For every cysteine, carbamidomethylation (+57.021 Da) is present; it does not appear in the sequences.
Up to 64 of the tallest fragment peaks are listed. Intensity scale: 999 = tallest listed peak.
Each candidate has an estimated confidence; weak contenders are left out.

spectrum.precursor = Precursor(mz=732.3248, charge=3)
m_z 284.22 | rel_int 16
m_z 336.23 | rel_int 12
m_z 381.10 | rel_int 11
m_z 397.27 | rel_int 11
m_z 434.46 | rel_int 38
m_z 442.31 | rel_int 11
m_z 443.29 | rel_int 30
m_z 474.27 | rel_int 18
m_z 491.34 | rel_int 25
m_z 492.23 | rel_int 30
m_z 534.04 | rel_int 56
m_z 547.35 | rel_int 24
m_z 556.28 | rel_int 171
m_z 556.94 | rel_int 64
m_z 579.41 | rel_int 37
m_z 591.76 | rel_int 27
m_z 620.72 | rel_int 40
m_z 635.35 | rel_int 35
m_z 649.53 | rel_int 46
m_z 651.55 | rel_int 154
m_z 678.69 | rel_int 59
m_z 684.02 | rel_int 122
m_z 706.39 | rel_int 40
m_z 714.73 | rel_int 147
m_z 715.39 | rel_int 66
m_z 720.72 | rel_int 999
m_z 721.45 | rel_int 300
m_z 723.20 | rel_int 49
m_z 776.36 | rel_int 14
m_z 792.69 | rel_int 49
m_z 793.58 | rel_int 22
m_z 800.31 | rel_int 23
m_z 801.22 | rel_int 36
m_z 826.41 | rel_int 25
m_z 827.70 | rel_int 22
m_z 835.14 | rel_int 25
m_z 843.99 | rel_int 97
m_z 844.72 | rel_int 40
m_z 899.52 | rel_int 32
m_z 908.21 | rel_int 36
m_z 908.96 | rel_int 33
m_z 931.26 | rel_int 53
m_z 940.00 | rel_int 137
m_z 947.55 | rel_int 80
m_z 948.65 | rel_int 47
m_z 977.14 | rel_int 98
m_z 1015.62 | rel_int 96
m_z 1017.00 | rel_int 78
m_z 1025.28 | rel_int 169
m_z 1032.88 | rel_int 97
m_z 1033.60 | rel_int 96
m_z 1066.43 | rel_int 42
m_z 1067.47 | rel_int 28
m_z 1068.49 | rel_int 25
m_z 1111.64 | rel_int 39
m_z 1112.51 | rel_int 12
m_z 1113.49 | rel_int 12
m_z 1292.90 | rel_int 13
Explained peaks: y9++ 556.28, b18++ or y18-H2O++ 1025.28, y17+++ 651.55, y15++ 843.99, b17-H2O++ 947.55, y11++ 649.53, b10-H2O+ 1066.43, y10++ 620.72, y9+ 1111.64, y16++ 908.21, b4-NH3+ 492.23, y7++ 443.29, b10-H2O+ iso1 1067.47, b4-H2O+ 491.34, y14++ 800.31, y2+ 284.22, y9+ iso1 1112.51, b3+ 381.10
Possible sequences:
#1 QDHQSSQSGEPESQEKEHK [99%]
Calculated mass: 2193.9523 Da | Precursor mass error: +0.1 ppm | Intensity explained: 25% | Bond coverage: 9 of 18 | From protein: Pre-mRNA-splicing factor 38B (Prpf38b, Q80SY5) | Protein positions: 518-536

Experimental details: The analysed material came from Mus musculus. Recorded for this sample: strain: C2; material: myotubes; treatment: electrical pulse stimulation 4 h; time: differentiation day 4; extract: streptavidin pull-down of biotinylated proteins; mixed conditions: BirA* control, BirA*-FLNc d18-21 with biotin, BirA*-FLNc d18-21 without biotin. The peptides come from proteins digested with trypsin. Data acquired on LTQ Orbitrap Elite. Fragments were measured at unit resolution, so match them within 0.5 m/z.